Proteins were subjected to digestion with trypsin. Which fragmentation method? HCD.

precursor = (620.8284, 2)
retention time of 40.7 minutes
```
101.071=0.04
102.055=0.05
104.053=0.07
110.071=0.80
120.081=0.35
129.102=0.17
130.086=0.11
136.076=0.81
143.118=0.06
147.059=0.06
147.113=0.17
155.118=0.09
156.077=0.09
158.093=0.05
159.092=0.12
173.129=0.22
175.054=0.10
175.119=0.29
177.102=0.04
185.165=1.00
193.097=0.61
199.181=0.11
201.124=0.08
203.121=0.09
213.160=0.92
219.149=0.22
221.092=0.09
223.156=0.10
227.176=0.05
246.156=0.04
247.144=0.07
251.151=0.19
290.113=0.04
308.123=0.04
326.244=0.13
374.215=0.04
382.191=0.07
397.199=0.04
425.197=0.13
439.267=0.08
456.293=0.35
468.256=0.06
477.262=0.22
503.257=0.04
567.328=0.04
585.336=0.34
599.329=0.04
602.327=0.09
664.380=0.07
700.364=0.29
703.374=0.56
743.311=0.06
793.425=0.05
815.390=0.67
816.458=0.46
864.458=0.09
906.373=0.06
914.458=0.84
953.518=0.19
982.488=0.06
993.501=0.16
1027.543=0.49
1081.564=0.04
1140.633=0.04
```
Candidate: [+43.0058]-MLHLTVEQAR
Conf.: 0.75
Could also be: something else (confidence 0.25)
Peak identities:
  101.071 immonium Q
  102.055 immonium E
  104.053 immonium M
  110.071 immonium H
  147.059 a1
  158.093 y1-NH3
  175.054 b1
  175.119 y1
  246.156 y2
  374.215 y3
  397.199 a3
  425.197 b3
  468.256 y8-H2O++
  477.262 y8++
  503.257 y4
  602.327 y5
  703.374 y6
  816.458 y7
  953.518 y8